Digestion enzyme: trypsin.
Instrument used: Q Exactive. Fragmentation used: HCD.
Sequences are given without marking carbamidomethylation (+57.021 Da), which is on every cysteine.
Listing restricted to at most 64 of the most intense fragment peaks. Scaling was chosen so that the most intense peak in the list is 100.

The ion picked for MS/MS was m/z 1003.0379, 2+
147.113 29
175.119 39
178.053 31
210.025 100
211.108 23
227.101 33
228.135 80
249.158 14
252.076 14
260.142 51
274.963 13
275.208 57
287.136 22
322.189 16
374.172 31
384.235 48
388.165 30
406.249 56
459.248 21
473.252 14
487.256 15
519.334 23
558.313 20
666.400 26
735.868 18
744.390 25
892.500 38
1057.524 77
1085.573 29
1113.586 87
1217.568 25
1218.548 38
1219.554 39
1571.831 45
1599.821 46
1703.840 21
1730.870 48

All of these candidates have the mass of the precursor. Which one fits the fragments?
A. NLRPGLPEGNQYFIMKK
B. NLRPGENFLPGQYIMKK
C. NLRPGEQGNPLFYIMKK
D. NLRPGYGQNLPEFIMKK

NLRPGYGQNLPEFIMKK (D). Match counts for b and y ions: 9 for A, 8 for B, 8 for C and 11 for D.

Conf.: firm, 99%
Explained peaks: 147.113 = y1, 211.108 = b2-17, 227.101 = PE internal, 228.135 = b2, 260.142 = MK internal, 275.208 = y2, 374.172 = PEF internal, 384.235 = b3, 406.249 = y3, 487.256 = LPEF internal, 519.334 = y4, 666.400 = y5, 892.500 = y7, 1113.586 = b10, 1571.831 = a14, 1599.821 = b14, 1730.870 = b15